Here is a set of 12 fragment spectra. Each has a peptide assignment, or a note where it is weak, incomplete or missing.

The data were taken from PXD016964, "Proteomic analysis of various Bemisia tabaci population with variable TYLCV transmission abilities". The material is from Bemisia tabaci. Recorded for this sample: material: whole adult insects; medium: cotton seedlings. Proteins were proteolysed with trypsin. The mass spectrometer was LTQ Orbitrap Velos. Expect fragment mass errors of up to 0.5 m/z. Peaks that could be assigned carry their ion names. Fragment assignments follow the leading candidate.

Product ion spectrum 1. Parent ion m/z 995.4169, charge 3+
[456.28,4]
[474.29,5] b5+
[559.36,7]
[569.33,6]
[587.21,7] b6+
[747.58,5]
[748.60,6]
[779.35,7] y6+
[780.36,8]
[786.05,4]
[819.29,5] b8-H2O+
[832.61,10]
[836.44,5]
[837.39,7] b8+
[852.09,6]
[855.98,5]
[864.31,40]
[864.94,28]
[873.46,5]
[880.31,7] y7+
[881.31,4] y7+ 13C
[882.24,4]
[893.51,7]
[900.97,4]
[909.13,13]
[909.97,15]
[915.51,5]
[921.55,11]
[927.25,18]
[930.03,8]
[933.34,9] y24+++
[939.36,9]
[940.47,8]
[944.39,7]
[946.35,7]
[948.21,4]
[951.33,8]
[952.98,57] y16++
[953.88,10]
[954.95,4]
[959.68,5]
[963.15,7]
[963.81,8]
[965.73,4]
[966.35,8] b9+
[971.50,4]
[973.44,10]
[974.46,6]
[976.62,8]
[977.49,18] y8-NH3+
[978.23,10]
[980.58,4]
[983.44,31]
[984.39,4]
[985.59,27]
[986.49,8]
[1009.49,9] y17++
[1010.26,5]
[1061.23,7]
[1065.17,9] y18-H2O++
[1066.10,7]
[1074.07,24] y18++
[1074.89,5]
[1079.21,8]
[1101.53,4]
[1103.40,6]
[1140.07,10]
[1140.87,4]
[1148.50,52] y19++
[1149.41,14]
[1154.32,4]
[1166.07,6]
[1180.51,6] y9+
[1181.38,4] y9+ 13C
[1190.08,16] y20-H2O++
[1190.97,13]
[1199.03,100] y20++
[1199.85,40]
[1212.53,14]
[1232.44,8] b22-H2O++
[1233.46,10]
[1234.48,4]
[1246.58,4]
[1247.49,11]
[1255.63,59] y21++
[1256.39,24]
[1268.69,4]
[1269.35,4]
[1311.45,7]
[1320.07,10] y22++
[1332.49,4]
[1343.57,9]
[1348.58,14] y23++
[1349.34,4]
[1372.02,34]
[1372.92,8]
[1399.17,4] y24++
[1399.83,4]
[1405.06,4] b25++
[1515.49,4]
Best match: ADTGEITC[Methylthio]EISNNHGTNWNTC[Methylthio]QNNVR selected as M+1 99%
Modifications: methylthio (MMTS) blocking on C8 and methylthio (MMTS) blocking on C21
Elemental formula: C117H183N39O45S4
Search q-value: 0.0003
Protein match: Uncharacterized protein (BEMITA_LOCUS10846, A0A9P0AKB1)
Position in protein: 453-478

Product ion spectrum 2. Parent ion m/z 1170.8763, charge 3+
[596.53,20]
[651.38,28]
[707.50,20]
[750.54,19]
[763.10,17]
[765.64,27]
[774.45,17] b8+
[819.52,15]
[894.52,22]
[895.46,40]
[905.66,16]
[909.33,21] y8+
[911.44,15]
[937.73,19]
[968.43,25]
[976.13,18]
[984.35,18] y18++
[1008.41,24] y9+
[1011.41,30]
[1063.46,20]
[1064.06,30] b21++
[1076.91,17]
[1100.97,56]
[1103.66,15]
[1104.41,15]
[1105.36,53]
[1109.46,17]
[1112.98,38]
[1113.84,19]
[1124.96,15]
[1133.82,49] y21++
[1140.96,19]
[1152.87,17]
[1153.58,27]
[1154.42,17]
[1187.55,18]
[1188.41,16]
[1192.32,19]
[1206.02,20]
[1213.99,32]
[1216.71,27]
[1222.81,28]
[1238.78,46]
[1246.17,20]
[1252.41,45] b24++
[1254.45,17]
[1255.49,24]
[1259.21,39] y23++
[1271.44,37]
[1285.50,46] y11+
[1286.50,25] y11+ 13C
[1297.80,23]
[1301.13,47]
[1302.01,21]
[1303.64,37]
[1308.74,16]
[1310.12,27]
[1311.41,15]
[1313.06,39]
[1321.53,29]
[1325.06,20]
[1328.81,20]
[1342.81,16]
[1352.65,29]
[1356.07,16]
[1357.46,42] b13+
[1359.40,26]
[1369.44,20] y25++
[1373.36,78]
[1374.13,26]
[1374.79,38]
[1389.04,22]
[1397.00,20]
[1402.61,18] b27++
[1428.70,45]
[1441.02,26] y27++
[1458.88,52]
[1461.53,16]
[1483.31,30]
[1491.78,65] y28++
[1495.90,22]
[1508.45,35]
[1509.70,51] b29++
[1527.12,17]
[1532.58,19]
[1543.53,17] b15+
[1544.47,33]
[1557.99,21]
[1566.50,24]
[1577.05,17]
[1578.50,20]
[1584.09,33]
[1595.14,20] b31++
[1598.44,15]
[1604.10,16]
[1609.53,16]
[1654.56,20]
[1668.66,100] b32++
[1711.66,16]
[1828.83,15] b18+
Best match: DWAGVTSGGYSYIDAN[Deamidated]GLVQAVNYVSDDVNGFR 75%

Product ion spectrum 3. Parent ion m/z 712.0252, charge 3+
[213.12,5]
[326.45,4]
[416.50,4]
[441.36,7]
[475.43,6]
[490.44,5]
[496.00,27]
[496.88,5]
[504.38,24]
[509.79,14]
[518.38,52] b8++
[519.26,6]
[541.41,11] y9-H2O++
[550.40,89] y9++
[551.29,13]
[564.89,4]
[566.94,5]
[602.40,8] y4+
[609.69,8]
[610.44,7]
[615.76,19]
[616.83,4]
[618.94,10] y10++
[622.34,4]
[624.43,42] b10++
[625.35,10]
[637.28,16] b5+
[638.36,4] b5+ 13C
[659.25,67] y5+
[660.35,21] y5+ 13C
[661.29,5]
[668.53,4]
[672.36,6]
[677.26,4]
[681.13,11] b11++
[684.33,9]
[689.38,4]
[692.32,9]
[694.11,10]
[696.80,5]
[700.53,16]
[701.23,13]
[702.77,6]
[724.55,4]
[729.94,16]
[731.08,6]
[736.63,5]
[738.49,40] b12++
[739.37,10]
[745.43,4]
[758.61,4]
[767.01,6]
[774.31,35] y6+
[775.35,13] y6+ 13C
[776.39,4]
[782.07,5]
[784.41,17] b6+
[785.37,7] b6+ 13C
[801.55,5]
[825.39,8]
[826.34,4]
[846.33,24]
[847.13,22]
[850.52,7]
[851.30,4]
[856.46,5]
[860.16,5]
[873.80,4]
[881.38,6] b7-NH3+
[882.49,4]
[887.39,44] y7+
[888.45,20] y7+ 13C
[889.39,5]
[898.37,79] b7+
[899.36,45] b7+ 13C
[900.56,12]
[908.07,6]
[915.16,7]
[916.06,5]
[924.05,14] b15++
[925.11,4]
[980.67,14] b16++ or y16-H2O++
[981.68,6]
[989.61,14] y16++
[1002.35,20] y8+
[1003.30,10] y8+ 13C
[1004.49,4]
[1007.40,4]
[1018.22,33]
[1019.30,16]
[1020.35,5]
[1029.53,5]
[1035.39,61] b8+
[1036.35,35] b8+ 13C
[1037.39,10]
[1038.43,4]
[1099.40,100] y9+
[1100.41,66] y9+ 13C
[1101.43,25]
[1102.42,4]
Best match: RYVAFFNHPDIDGWQIR 99%
Modifications: none
Elemental formula: C100H140N28O25
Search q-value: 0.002
Protein match: Cytochrome c oxidase subunit 5A, mitochondrial (BEMITA_LOCUS11841, A0A9P0F7X4)
Position in protein: 49-65

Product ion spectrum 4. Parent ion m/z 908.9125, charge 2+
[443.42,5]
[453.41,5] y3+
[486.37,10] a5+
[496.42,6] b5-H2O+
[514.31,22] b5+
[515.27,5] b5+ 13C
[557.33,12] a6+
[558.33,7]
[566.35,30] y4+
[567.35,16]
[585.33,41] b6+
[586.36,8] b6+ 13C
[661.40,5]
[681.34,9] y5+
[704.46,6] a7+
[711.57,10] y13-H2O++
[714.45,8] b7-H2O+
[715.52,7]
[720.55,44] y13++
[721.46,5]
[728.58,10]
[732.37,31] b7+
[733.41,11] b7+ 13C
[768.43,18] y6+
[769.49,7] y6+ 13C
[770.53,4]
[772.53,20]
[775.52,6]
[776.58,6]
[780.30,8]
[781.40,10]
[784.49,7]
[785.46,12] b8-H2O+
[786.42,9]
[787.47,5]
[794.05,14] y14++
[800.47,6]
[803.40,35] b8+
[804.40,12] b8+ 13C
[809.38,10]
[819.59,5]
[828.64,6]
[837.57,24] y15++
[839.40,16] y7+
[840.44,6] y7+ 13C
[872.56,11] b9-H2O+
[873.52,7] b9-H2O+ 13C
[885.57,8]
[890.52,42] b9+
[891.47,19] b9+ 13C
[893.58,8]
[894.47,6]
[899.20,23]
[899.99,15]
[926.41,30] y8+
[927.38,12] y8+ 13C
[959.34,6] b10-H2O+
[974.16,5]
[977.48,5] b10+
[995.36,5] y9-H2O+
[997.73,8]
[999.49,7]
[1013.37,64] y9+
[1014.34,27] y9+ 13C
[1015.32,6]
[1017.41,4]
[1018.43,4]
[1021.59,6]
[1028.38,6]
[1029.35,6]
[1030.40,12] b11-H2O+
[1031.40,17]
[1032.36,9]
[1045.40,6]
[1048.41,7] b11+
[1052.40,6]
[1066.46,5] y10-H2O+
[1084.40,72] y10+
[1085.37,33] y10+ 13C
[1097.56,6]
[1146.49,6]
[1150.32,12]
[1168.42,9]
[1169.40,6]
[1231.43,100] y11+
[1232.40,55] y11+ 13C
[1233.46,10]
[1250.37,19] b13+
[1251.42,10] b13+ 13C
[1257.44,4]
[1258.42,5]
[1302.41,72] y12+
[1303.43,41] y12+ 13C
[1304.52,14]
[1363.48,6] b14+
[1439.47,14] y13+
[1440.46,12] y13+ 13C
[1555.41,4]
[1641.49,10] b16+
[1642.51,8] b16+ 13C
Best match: AASFHAFASSASDLYDR selected as M+1 99%
Modifications: none
Elemental formula: C80H114N22O27
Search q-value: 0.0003

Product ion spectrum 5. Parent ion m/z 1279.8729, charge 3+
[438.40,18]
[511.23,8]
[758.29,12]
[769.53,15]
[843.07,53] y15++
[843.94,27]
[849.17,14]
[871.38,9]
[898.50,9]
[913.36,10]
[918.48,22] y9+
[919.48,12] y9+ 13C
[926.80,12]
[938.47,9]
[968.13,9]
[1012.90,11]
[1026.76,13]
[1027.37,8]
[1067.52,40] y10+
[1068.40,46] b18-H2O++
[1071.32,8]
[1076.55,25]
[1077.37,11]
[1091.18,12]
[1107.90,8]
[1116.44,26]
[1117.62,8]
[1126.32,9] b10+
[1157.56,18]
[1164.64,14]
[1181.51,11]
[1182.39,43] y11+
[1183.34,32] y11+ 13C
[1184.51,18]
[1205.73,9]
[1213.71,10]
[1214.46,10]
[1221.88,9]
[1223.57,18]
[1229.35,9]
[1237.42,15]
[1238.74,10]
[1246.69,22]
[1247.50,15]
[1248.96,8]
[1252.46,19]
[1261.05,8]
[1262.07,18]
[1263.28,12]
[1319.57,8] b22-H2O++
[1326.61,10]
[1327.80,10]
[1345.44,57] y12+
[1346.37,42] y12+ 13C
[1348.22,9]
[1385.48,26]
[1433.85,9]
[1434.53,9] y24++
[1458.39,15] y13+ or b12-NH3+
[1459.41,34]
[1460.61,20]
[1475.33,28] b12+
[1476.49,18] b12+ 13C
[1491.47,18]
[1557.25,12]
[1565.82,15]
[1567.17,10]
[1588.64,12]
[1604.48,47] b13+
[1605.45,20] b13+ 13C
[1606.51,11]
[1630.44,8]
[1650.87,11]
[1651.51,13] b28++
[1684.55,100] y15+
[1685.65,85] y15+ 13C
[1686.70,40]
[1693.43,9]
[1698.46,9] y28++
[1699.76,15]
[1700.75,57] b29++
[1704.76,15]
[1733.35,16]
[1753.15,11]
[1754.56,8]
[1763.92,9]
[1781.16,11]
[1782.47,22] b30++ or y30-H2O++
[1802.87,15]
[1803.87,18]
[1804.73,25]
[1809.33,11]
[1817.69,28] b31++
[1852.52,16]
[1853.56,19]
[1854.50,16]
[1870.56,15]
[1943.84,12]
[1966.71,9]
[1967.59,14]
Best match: VVGDATYC[Methylthio]DRYWEC[Trioxidation]VNGQPELYDC[Methylthio]PNGLVYAGK 85%
Modifications: methylthio (MMTS) blocking on C8, trioxidation on C14 and methylthio (MMTS) blocking on C24
Elemental formula: C165H241N41O55S5
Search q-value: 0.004
Protein match: Chitin-binding type-2 domain-containing protein (BEMITA_LOCUS8948, A0A9P0AEQ6)
Position in protein: 38-70

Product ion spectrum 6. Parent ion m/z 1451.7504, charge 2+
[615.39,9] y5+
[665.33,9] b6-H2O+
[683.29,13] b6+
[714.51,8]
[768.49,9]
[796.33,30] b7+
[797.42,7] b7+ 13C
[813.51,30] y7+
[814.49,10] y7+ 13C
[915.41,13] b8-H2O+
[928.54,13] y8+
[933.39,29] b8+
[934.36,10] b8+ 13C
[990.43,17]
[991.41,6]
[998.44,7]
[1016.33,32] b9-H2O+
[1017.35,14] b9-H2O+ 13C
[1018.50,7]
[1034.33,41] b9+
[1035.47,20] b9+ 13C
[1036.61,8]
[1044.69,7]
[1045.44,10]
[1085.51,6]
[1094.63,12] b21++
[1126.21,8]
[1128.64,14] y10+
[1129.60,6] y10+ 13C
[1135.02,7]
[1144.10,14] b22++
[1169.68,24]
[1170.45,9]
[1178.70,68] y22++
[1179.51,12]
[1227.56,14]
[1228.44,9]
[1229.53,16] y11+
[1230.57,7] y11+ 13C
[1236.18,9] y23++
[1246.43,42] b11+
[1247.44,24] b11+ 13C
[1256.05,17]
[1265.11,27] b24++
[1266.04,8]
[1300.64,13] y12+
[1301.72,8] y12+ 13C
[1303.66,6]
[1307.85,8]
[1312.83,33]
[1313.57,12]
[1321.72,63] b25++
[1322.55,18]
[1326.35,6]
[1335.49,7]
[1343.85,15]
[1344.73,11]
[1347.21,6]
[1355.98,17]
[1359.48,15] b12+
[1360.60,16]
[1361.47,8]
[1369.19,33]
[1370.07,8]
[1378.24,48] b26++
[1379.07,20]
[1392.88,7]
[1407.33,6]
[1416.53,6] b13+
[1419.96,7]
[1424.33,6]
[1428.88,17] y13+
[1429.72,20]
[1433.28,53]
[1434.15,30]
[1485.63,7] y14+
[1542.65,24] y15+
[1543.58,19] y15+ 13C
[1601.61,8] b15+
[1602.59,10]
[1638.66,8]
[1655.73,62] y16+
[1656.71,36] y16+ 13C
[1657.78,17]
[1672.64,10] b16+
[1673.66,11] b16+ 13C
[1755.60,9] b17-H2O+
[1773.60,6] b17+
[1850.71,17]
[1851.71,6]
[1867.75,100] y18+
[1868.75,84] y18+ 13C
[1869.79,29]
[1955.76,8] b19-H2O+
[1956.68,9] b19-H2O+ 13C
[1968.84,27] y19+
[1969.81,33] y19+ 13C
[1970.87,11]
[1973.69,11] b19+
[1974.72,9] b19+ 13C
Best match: TISEDHIHTPDLGGQATSIDVVQNIIK selected as M+1 99%
Modifications: none
Elemental formula: C125H205N35O44
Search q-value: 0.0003
Protein match: Isopropylmalate dehydrogenase-like domain-containing protein (BEMITA_LOCUS13554, A0A9P0F7K2)
Position in protein: 355-381

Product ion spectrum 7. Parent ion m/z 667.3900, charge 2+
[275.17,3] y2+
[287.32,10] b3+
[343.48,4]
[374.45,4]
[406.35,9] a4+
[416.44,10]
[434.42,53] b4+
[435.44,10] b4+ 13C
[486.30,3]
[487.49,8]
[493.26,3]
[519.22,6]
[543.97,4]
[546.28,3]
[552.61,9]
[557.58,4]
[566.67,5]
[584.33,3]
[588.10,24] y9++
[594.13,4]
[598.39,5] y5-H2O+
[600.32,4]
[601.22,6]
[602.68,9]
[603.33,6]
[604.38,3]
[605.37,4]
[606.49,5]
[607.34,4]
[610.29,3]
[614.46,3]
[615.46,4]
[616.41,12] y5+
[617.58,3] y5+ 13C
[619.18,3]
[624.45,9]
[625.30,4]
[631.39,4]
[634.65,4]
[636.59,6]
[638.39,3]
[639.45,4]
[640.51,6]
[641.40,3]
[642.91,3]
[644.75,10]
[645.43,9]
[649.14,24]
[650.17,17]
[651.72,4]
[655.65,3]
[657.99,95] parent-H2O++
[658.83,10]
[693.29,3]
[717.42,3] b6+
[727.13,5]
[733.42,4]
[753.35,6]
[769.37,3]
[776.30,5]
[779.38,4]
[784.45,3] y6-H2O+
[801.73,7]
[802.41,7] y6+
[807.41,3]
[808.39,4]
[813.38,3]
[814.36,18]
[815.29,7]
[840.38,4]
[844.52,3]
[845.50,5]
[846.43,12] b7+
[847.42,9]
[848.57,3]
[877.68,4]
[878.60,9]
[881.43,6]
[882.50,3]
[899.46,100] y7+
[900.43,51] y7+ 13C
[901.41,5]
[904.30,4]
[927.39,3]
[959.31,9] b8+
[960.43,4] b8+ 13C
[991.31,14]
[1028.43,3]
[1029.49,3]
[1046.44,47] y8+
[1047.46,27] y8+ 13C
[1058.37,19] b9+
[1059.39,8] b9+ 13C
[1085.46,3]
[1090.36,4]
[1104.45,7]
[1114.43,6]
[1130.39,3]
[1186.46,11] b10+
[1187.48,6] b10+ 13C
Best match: TGKFPWEIVKK selected as M+1 99%
Modifications: none
Elemental formula: C65H101N15O15
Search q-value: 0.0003
Protein match: Medium-chain specific acyl-CoA dehydrogenase, mitochondrial (BEMITA_LOCUS5576, A0A7S5HG34)
Position in protein: 73-83

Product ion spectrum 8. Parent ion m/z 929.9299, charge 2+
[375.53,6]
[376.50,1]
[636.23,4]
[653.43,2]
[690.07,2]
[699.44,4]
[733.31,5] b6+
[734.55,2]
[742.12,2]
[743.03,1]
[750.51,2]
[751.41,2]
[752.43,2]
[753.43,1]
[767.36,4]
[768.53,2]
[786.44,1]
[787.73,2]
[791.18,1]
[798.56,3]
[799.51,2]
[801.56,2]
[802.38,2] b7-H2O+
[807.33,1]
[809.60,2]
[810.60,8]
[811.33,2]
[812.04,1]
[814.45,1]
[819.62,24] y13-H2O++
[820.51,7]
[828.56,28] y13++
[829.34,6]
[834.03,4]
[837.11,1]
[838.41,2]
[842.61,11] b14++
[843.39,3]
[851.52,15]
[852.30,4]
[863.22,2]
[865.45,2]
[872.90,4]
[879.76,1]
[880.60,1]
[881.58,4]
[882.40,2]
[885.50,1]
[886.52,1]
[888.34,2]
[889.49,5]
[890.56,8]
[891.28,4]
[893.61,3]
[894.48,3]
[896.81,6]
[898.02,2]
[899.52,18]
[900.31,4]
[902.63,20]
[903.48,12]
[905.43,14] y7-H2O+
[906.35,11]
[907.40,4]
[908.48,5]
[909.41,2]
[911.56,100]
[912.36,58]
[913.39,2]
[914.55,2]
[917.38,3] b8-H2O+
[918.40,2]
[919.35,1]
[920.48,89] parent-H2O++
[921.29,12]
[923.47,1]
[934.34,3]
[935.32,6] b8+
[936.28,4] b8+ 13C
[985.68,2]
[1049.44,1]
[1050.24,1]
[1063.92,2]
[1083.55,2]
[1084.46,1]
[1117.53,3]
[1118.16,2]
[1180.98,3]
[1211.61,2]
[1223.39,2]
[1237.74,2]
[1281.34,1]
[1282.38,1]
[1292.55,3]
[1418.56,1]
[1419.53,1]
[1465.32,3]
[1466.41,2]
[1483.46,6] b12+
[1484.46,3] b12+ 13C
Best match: SDYNRPSDNRYDSLR selected as M+1 98%
Modifications: none
Elemental formula: C76H116N26O29
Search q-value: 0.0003
Protein match: Protein CDV3 homolog (BEMITA_LOCUS7751, A0A9P0ACH6)
Position in protein: 287-301

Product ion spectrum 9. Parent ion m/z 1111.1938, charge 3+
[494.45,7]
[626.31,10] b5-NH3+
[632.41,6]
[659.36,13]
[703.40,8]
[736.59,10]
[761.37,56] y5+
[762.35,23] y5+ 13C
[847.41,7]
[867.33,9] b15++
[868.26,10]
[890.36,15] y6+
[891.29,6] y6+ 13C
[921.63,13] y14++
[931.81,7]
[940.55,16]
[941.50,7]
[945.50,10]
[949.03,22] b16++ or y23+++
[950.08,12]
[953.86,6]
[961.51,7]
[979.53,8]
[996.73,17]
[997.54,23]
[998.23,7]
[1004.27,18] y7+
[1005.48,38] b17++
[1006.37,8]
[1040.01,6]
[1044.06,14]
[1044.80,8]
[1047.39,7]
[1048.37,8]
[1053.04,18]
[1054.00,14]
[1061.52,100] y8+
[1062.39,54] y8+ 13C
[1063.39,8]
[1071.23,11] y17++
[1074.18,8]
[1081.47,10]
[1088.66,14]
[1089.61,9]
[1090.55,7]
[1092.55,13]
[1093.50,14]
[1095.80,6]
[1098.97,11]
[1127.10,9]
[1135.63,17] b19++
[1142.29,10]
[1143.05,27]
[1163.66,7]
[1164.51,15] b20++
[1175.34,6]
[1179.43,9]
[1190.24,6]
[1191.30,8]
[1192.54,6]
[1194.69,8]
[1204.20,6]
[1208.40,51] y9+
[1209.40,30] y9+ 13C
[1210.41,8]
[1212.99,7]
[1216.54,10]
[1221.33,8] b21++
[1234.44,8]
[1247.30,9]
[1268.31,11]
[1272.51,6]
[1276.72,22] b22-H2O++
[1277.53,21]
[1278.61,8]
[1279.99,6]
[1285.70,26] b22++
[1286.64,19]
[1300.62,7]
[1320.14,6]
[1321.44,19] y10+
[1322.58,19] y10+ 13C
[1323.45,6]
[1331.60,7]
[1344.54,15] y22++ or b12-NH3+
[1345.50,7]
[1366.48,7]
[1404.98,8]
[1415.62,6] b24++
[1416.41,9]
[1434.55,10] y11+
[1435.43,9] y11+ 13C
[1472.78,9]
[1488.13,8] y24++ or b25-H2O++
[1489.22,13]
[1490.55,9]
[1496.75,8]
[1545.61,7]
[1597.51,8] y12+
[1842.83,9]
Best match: QNIMRPGYETGNQPFYLLFGNEPYYYR selected as M+1 98%
Modifications: none
Elemental formula: C155H216N38O43S
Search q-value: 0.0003
Protein match: Large ribosomal subunit protein uL15m (BEMITA_LOCUS8442, A0A9P0F2V6)
Position in protein: 59-85

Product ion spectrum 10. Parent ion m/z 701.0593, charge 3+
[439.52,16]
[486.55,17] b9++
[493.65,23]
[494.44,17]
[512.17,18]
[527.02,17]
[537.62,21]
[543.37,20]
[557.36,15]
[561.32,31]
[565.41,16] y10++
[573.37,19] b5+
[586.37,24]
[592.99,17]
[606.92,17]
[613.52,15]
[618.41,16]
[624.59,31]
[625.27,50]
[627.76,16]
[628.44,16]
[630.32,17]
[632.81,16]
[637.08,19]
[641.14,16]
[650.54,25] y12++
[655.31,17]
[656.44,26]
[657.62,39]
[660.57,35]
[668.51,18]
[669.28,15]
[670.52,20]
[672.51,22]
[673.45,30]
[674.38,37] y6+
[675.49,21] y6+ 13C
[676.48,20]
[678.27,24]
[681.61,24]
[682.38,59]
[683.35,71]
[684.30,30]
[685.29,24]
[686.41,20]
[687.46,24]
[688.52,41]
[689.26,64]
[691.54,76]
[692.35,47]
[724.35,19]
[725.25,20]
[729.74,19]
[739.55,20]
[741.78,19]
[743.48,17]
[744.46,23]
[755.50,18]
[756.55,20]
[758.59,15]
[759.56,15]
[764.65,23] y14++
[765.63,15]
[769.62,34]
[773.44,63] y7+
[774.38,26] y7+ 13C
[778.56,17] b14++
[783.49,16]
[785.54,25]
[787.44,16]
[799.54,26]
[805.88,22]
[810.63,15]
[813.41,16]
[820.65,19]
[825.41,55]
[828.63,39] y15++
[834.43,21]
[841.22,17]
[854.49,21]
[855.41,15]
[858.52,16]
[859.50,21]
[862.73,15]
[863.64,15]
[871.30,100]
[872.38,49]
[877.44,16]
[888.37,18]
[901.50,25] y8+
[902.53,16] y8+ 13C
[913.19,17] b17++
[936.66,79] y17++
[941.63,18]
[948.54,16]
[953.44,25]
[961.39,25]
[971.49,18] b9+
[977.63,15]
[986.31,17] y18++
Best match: EVSEKVEAVVEKVEAVVEK selected as M+1 99%
Modifications: none
Elemental formula: C92H158N22O33
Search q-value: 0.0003
Protein match: Uncharacterized protein (BEMITA_LOCUS14304, A0A9P0CFS5)
Position in protein: 223-241

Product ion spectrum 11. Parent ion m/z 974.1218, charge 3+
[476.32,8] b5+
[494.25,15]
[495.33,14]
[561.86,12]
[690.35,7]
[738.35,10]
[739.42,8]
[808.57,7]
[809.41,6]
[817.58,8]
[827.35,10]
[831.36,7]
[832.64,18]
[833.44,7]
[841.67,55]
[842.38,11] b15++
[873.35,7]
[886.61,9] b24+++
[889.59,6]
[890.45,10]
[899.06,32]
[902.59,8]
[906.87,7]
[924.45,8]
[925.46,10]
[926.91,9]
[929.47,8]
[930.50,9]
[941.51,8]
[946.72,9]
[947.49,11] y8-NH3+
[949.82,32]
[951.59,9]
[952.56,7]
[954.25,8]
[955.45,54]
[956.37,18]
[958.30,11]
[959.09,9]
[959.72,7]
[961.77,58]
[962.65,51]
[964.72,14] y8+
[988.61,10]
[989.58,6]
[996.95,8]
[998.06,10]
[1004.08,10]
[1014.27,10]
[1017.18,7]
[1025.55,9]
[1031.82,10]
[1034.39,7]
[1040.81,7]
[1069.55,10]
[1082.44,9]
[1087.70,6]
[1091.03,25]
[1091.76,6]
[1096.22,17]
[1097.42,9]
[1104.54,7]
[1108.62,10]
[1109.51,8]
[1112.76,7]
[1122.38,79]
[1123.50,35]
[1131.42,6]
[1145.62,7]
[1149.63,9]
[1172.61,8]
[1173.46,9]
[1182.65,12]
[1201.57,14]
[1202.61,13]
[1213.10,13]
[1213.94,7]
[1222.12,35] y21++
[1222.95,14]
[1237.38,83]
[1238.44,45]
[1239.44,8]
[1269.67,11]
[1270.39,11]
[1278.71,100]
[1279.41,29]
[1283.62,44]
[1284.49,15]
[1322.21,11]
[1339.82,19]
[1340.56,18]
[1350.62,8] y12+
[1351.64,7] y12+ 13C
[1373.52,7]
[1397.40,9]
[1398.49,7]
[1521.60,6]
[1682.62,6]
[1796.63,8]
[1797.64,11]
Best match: GSTDN[Deamidated]YMDDIERAVDDGVNTFKVLSR selected as M+2 30%; GSTDNYMDDIERAVDDGVNTFKVLSR selected as M+3 20%
The extra dalton could be deamidation or an isotope peak.

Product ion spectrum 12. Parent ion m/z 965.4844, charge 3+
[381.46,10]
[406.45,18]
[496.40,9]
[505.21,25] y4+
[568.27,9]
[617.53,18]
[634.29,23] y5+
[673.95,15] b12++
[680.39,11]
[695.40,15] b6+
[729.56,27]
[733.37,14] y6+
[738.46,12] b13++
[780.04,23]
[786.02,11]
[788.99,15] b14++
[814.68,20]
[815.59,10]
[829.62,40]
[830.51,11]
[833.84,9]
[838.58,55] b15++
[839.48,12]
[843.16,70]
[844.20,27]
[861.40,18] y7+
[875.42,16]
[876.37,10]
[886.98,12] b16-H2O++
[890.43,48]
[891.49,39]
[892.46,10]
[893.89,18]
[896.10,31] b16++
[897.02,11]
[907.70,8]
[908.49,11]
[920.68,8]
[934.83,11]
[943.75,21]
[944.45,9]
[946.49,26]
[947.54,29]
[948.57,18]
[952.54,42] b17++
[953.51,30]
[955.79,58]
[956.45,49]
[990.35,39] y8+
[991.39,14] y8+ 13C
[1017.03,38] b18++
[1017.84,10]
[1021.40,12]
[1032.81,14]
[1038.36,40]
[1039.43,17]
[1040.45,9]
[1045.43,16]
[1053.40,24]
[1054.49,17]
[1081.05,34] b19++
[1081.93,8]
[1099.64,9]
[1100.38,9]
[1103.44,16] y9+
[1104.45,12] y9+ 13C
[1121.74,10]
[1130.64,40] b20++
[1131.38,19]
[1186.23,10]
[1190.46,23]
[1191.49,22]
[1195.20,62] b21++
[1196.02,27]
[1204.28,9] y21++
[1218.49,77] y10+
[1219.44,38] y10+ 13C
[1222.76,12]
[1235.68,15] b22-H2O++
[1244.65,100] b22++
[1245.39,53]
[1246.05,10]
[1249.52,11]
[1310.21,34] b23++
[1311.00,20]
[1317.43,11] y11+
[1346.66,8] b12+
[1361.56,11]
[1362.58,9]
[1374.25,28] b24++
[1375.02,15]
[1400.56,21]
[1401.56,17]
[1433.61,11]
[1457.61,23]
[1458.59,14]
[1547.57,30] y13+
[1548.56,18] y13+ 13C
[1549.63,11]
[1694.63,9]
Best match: DKENHAPVQDVIETVDLEQVEVMQK selected as M+1 99%
Modifications: none
Elemental formula: C123H201N33O45S
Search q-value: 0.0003
Protein match: SH3 domain-containing protein (BEMITA_LOCUS3371, A0A9P0CBB6)
Position in protein: 1171-1195